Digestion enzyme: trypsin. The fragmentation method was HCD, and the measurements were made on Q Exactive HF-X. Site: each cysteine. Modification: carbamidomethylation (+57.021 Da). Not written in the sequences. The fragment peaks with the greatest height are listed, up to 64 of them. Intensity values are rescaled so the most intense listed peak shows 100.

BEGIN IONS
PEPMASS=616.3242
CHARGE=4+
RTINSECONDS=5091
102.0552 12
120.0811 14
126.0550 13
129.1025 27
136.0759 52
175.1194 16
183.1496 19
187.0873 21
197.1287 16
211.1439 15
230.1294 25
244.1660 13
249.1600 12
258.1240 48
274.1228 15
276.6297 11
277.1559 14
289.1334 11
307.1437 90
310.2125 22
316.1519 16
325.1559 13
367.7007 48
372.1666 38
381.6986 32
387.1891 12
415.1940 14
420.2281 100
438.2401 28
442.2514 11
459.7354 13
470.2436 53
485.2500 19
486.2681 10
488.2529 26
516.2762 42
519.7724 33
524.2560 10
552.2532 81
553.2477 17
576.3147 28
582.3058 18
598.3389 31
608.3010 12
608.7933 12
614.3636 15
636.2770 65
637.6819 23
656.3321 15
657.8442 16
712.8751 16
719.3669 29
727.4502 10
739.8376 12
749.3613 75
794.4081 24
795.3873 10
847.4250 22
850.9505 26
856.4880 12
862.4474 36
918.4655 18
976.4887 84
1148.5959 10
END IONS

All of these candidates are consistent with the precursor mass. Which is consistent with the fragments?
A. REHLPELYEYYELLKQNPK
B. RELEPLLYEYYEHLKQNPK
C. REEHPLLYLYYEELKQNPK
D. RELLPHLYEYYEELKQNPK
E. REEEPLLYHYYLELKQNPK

Candidate C, REEHPLLYLYYEELKQNPK.

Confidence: very strong
Fragment ions:
* 102.0552 = E immonium
* 129.1025 = y1-H2O
* 136.0759 = Y immonium
* 244.1660 = y2
* 276.6297 = b4^2
* 316.1519 = b5-H2O^2
* 325.1559 = b5^2
* 381.6986 = b6^2
* 415.1940 = b3
* 438.2401 = b7^2
* 486.2681 = y4
* 519.7724 = b8^2
* 524.2560 = a4
* 552.2532 = b4
* 576.3147 = b9^2
* 614.3636 = y5
* 637.6819 = y15^3
* 656.3321 = y10^2
* 657.8442 = b10^2
* 712.8751 = y11^2
* 727.4502 = y6
* 794.4081 = y12^2
* 795.3873 = b12-NH3^2
* 850.9505 = y13^2
* 856.4880 = y7
* 1148.5959 = y9
Likely co-fragmented peptide: AWNLICDVSR/2 at m/z 617.31, with y1 175.1194, b2 258.1240, b3 372.1666, b4 485.2500, b5 598.3389, y5 636.2770, y6 749.3613, y7 862.4474, y8 976.4887